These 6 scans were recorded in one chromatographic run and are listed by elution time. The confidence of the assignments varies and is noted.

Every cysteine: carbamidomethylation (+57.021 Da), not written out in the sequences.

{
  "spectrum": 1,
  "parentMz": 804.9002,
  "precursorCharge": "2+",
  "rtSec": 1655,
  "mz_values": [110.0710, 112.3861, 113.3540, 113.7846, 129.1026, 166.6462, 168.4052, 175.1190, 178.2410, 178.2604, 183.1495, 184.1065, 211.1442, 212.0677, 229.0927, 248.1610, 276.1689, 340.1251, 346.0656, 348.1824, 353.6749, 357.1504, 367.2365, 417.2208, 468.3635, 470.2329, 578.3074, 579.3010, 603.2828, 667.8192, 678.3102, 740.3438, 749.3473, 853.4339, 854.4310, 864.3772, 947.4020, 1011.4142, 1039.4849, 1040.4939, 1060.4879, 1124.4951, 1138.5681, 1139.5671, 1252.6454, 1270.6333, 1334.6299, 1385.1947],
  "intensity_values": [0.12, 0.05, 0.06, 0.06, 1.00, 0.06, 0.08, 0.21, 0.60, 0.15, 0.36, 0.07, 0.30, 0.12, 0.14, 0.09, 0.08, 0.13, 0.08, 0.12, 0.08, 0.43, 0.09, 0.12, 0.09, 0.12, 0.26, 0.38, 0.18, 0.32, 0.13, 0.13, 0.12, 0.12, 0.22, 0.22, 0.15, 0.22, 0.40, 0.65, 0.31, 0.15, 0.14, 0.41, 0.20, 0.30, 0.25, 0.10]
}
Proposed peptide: NNQLVGELHGEQNR as its M+1 isotope
P(correct): 99%
PTMs: none | Observed mass: 1607.786 Da (M+1 peak)
Assigned peaks: 110.0710 immonium H; 175.1190 y1; 212.0677 b2-NH3; 229.0927 b2; 340.1251 b3-NH3; 357.1504 b3; 417.2208 y3; 470.2329 b4; 603.2828 y5; 740.3438 y6; 853.4339 y7; 854.4310 y7 isotope; 1039.4849 y9; 1040.4939 y9 isotope; 1138.5681 y10; 1139.5671 y10 isotope

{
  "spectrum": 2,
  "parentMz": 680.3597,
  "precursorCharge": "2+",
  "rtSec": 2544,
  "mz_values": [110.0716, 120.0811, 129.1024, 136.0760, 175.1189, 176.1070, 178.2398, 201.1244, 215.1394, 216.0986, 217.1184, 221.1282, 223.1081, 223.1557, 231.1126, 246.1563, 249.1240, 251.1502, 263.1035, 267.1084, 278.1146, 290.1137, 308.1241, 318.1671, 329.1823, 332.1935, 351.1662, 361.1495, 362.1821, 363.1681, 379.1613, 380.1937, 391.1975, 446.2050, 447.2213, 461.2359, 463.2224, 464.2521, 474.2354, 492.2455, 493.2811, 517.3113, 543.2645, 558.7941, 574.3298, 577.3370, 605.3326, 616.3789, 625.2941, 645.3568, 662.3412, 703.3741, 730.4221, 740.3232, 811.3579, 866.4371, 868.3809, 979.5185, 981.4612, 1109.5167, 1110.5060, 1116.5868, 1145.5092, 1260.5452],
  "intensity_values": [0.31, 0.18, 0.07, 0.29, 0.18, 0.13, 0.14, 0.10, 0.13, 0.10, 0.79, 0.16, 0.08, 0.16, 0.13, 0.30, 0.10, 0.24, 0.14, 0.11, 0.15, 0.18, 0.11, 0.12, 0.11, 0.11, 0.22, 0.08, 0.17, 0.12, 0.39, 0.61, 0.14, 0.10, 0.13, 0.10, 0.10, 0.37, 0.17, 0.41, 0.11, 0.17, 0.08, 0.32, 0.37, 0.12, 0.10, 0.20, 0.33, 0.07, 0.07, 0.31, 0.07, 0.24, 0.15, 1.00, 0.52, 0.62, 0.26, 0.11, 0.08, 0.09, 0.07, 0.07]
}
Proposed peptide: LEHLYEGLTAGR as its M+1 isotope
P(correct): 99%
PTMs: none | Observed mass: 1358.705 Da (M+1 peak)
Assigned peaks: 110.0716 immonium H; 136.0760 immonium Y; 175.1189 y1; 215.1394 a2; 362.1821 b3-H2O; 380.1937 b3; 463.2224 LYEG internal; 493.2811 b4; 517.3113 y5; 558.7941 y10^2+; 574.3298 y6; 703.3741 y7; 866.4371 y8; 979.5185 y9; 1116.5868 y10

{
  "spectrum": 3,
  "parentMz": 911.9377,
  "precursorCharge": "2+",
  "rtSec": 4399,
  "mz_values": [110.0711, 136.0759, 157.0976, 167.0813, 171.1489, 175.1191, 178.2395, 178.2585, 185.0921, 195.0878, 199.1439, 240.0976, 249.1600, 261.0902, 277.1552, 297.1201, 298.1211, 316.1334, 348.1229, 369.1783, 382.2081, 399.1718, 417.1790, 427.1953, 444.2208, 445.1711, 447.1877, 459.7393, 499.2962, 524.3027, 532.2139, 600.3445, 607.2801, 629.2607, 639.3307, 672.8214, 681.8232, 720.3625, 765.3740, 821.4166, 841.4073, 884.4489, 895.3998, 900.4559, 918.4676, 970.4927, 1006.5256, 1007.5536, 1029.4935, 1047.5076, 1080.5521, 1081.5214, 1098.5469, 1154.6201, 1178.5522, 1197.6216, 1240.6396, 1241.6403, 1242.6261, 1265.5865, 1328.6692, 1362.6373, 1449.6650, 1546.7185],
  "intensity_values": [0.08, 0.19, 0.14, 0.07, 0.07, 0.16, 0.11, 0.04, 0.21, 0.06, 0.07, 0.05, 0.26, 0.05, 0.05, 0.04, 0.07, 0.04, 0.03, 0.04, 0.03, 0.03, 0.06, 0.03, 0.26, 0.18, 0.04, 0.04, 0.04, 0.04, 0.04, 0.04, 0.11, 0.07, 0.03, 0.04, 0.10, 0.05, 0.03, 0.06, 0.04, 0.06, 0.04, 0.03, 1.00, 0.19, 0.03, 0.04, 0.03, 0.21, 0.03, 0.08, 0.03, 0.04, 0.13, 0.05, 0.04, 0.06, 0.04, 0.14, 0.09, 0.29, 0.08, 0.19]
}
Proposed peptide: YIPSPSMEPTLYPGDR
P(correct): 99%
PTMs: none | Precursor mass error: +0.1 ppm | Observed mass: 1821.861 Da | Peptide ends: one end was not made by the enzyme
Assigned peaks: 136.0759 immonium Y; 157.0976 PS-CO internal; 167.0813 PS-H2O internal; 175.1191 y1; 185.0921 PS internal; 249.1600 a2; 261.0902 ME internal; 277.1552 b2; 298.1211 PSM-H2O internal; 316.1334 PSM internal; 348.1229 SME internal; 369.1783 PSPS internal; 427.1953 y4-NH3; 444.2208 y4; 459.7393 y8^2+; 607.2801 y5; 629.2607 PSPSME internal; 672.8214 y12-H2O^2+; 681.8232 y12^2+; 720.3625 y6; 821.4166 y7; 900.4559 y8-H2O; 918.4676 y8; 1029.4935 y9-H2O; 1047.5076 y9; 1178.5522 y10; 1265.5865 y11; 1362.6373 y12; 1449.6650 y13; 1546.7185 y14

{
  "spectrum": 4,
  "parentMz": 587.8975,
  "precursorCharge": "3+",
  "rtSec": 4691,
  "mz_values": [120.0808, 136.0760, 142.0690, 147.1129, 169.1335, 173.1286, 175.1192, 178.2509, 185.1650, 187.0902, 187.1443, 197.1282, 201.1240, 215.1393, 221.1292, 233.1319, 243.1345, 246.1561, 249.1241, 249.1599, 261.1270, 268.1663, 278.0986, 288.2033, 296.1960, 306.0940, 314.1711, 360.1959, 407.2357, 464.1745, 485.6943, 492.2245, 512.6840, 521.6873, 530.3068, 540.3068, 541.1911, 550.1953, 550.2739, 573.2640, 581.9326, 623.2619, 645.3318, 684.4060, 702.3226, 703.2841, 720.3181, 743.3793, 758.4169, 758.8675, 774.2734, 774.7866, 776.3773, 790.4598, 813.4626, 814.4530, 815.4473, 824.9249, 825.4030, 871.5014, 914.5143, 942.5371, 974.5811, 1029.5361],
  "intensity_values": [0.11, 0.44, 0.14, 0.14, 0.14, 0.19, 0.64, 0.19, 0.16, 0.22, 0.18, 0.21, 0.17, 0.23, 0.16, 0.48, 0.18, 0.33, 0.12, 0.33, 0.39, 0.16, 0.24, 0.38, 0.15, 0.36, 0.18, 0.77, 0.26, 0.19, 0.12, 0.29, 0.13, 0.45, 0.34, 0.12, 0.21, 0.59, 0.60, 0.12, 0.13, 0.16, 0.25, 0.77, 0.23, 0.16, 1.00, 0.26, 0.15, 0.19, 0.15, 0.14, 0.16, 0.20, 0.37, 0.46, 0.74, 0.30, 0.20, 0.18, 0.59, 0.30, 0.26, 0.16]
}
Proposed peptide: LTAFDDPEDPMAMDR plus a potassium ion in place of a proton (+37.956 Da), site not determined
P(correct): 40%
Observed mass: 1760.671 Da
Assigned peaks: 120.0808 immonium F; 175.1192 y1; 187.1443 a2; 197.1282 b2-H2O; 215.1393 b2; 268.1663 b3-H2O; 492.2245 y4; 541.1911 y9-H2O^2+; 623.2619 y5; 703.2841 y6-NH3; 720.3181 y6

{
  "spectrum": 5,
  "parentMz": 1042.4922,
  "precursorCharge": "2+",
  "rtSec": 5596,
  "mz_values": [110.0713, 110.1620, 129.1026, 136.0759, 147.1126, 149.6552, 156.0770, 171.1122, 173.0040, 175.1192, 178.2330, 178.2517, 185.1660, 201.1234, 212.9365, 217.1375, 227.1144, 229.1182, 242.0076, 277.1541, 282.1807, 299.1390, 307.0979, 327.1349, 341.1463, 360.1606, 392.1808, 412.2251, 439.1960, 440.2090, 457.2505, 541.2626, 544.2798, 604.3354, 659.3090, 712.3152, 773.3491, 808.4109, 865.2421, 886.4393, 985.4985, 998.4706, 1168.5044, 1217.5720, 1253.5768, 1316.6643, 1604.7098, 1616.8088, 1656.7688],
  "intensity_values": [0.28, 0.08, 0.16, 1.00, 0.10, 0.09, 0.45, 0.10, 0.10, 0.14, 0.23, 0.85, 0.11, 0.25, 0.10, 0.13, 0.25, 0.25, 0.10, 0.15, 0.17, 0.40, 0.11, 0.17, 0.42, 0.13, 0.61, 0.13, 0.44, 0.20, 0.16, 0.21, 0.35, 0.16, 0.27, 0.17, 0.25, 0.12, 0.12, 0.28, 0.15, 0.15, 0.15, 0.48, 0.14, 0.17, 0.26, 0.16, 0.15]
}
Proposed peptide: YYTPDQVTMVINN[Deamidated]SFYK
P(correct): 95%
PTMs: deamidation on N13 | Precursor mass error: +4.3 ppm | Observed mass: 2082.970 Da
Assigned peaks: 129.1026 y1-H2O; 136.0759 immonium Y; 147.1126 y1; 299.1390 a2; 327.1349 b2; 341.1463 PDQ internal; 457.2505 y3; 541.2626 PDQVT internal; 544.2798 y4; 659.3090 y5; 773.3491 y6; 886.4393 y7; 985.4985 y8; 1217.5720 y10; 1316.6643 y11; 1656.7688 y14

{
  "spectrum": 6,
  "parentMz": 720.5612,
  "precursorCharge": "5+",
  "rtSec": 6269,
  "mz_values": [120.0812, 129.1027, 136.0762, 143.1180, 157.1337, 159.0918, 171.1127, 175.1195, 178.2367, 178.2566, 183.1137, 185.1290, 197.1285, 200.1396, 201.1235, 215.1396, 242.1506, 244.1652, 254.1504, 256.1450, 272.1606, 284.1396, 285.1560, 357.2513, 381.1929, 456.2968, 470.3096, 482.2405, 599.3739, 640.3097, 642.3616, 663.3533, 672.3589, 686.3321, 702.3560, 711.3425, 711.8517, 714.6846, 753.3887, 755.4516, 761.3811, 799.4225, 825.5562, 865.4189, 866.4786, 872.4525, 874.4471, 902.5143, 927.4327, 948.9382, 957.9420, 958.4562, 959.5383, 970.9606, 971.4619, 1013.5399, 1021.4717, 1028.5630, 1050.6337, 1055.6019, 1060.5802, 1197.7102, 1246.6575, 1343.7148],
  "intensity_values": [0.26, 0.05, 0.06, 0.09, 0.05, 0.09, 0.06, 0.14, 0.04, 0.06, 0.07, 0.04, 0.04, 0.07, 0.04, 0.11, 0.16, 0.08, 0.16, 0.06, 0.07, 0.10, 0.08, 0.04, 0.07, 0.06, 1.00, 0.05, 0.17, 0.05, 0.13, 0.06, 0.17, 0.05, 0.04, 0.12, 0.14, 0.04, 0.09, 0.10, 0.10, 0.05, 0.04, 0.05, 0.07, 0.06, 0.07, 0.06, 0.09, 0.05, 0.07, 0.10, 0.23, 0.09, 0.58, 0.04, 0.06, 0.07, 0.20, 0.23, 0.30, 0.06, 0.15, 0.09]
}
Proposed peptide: VANLIGARPEEIFFTSGGTEADNLALIGTAAANEK with a calcium ion in place of two protons (+37.947 Da); the site is not settled
P(correct): 40%
Observed mass: 3597.770 Da
Assigned peaks: 120.0812 immonium F; 129.1027 y1-H2O; 143.1180 a2; 171.1127 b2; 285.1560 b3; 381.1929 y8^2+; 761.3811 y8; 927.4327 y19^2+; 1021.4717 y21^2+

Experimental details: The biological source of the sample is Moorella thermoacetica ATCC 39073. The peptides result from digestion with trypsin. Recorded with HCD fragmentation (instrument: Orbitrap Fusion Lumos).